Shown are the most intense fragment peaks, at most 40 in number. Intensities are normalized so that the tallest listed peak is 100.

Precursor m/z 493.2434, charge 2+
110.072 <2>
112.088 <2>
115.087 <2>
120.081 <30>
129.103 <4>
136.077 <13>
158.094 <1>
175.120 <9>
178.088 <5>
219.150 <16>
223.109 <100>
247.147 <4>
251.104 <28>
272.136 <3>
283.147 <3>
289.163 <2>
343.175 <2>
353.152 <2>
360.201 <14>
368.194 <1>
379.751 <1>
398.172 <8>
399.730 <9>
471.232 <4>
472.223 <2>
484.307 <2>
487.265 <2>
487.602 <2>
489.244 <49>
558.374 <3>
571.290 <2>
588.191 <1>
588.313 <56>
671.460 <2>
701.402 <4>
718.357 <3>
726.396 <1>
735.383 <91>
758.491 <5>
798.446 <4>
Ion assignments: {"immonium R-NH3": 112.088, "immonium F": 120.081, "immonium Y": 136.077, "y1-NH3": 158.094, "y1": 175.120, "int FV-CO": 219.150, "a2": 223.109, "int FV": 247.147, "b2": 251.104, "y2-NH3": 272.136, "y2": 289.163, "y3-NH3": 343.175, "y3": 360.201, "y6²⁺": 368.194, "b3": 398.172, "y4-H2O": 471.232, "y4": 489.244, "y5-NH3": 571.290, "y5": 588.313, "y6-NH3": 718.357, "y6": 735.383}
Interpretation: SYFVEANR
Estimated confidence: secure
Close rivals: -
Mods: none; Formula: C44H64N12O14; Theoretical neutral mass: 984.4665 Da; Explained intensity: 88%; Bond coverage: 6 of 7; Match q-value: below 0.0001; Source protein: Small ribosomal subunit protein uS4 (rpsD, A0A8S0XVB0); Protein positions: 77-84; Precursor neutral mass: 984.472 Da

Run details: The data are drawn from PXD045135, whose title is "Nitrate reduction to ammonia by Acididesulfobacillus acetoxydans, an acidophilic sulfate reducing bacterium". Taxonomy: Acididesulfobacillus acetoxydans. Sample details: strain: DSM 29876; material: cells; medium: anoxic basal medium with glycerol and yeast extract; time: mid-exponential phase; treatment: sulfate as electron acceptor (20 mM sulfate). Enzymatic digestion was performed using trypsin. The fragmentation method was HCD, and the measurements were made on Orbitrap Exploris 480.